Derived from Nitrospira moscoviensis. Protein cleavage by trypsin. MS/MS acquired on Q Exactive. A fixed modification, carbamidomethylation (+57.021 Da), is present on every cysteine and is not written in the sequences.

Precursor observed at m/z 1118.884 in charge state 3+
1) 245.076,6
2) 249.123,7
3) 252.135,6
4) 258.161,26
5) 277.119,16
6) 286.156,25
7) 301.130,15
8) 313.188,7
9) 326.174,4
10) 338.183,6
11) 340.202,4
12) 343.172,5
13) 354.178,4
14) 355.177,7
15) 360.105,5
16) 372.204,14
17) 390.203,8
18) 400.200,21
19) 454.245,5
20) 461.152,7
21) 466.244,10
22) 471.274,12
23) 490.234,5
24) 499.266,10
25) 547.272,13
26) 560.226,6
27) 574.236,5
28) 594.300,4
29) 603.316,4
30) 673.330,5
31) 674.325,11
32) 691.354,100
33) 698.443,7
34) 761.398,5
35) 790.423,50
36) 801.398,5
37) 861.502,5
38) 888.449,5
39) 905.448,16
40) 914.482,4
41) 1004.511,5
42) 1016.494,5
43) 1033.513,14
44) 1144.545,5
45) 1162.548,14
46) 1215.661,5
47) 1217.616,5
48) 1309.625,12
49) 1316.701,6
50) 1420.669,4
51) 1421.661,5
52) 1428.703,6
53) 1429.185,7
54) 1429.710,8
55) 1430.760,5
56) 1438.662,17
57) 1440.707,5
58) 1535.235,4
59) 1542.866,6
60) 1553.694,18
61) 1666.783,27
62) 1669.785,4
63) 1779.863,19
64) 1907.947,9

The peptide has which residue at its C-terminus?
That is arginine (R).

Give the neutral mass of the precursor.
Applying (m/z − 1.00728) × 3 yields 3353.630 Da.

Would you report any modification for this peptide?
No, none to report.

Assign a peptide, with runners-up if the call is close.
VWGGVFELTDEDVKILDEFEQDVPQGAYR - 0.99

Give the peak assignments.
- y2, 338.183
- y4, 466.244
- y5, 594.300
- y6, 691.354
- y7, 790.423
- y8, 905.448
- y9, 1033.513
- y10, 1162.548
- y11, 1309.625
- y12, 1438.662
- y13, 1553.694
- y14, 1666.783
- y15, 1779.863
- y16, 1907.947
- y24++, 1428.703
- y27++, 1535.235
- b2, 286.156
- b3, 343.172
- b4, 400.200
- b5, 499.266
- b8, 888.449
- y6-NH3, 674.325
- y9-NH3, 1016.494
- y10-H2O, 1144.545
- y12-H2O, 1420.669
- y12-NH3, 1421.661
- a2, 258.161
- a4, 372.204
- a5, 471.274
- int(DE), 245.076
- int(FE-CO), 249.123
- int(FE), 277.119
- int(WGG), 301.130
- int(PQGA), 354.178
- int(DED), 360.105
- int(FEL), 390.203
- int(TDED), 461.152

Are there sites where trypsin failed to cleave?
1 found, after K14.

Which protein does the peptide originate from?
Gamma-glutamylcyclotransferase (NITMOv2_1740, A0A0K2GB37), residues 59 to 87.